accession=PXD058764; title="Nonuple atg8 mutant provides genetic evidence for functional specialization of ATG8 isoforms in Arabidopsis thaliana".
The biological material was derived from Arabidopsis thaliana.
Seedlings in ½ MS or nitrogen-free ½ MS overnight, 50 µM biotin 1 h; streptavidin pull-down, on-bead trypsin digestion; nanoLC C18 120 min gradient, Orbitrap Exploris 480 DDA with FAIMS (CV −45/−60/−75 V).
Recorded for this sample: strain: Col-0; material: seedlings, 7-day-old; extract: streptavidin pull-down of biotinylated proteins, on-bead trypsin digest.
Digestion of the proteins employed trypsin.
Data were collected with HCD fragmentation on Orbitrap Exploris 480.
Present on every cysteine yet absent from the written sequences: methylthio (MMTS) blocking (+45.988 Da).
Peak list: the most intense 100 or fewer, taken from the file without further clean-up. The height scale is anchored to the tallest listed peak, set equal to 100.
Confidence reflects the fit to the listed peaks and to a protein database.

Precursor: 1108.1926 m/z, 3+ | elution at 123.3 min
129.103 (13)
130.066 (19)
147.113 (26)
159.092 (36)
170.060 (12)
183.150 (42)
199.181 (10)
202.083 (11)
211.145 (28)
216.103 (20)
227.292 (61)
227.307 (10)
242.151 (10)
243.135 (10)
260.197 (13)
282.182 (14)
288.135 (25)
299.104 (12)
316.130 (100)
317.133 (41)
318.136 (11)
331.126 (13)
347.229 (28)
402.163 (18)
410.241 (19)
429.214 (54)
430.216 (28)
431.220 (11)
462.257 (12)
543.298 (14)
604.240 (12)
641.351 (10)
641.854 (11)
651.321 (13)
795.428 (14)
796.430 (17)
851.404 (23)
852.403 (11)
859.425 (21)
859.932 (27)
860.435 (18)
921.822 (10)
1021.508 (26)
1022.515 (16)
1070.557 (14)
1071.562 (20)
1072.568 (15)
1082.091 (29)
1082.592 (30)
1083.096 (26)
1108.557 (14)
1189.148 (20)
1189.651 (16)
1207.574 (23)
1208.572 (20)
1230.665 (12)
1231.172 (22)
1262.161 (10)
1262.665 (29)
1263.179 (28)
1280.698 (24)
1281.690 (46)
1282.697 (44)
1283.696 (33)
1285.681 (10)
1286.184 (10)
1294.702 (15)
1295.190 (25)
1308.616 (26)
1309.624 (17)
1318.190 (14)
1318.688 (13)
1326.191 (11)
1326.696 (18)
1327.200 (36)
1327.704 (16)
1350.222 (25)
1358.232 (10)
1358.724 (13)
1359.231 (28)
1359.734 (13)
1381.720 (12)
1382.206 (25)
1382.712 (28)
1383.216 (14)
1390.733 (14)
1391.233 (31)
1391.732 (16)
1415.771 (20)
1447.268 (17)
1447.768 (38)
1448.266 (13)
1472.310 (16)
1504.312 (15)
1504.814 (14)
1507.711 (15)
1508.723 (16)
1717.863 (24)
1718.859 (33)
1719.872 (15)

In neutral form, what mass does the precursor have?
3321.556 Da; that is (m/z − 1.00728) times 3.

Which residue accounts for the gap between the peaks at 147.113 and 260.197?
Difference 113.084, in line with leucine or isoleucine (L/I) (residue mass 113.084).

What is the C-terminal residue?
K, that is, lysine.

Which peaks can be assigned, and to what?
147.113 y1, 260.197 y2, 651.321 y5, 851.404 y7, 1021.508 y9, 1207.574 y11, 1308.616 y12, 1507.711 y14, 1717.863 y16, 859.425 y16++, 202.083 b2, 331.126 b3, 402.163 b4, 604.240 b6, 129.103 y1-H2O, 1070.557 y20-H2O++, 852.403 y7 iso1, 859.932 y16++ iso1, 860.435 y16++ iso2, 1022.515 y9 iso1, 1208.572 y11 iso1, 1309.624 y12 iso1, 1508.723 y14 iso1, 1718.859 y16 iso1, 1719.872 y16 iso2

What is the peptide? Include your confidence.
SNEAMATDSNSGLIDVPLAQTGEGIAECELLK
Posterior probability: 99%
Lower-ranked matches: none in contention